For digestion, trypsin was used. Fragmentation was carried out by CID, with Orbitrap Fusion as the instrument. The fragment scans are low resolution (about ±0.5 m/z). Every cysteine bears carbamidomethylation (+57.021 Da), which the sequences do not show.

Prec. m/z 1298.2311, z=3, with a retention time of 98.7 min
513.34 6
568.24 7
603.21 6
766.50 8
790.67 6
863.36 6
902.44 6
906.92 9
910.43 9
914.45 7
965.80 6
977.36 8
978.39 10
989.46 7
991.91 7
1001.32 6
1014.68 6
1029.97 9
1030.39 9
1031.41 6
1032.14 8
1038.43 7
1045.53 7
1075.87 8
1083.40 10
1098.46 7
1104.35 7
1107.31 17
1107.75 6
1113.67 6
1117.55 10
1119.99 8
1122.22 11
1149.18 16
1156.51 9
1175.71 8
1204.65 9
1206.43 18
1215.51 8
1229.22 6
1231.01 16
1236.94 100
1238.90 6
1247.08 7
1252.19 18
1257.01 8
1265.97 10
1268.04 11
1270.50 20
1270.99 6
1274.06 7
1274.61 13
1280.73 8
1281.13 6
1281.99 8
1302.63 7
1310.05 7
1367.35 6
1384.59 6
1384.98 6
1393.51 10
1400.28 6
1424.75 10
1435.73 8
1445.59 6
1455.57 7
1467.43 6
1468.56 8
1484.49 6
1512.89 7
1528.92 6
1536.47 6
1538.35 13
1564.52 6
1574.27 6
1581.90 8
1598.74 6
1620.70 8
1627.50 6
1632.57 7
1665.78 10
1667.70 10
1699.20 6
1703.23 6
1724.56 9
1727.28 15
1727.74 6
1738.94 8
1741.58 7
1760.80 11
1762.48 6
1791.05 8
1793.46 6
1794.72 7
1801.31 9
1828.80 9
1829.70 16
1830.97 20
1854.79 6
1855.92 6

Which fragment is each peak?
1236.94: y38+++; 1270.50: b27++; 1206.43: y12+; 1107.31: y11+; 1829.70: b38-NH3++ or b38-H2O++; 1727.28: y35++; 1274.61: b13+; 978.39: y10+; 1667.70: y16+; 1393.51: b29++; 1204.65: b26-H2O++ or y37+++; 1119.99: y23++; 991.91: b21++; 568.24: b7+; 1310.05: y27++; 1794.72: b37++; 863.36: y9+; 1113.67: b24++; 1854.79: y38++; 1484.49: y30++; 1598.74: y32++

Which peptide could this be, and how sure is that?
ALPSAGAELDEGYDHAGGVDGGDASLNFVEDDADDAASAK - 0.99

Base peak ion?
You are looking at y38+++ at m/z 1236.94, which corresponds to the last 38 residues (PSAGAELDEGYDHAGGVDGGDASLNFVEDDADDAASAK), charge 3+.

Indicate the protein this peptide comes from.
Upf1 domain-containing protein (AB1Y20_004783, A0AB34J050), residues 62 to 101.

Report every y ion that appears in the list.
y9, y10, y11, y12, y16, y23, y27, y30, y32, y35 and y38.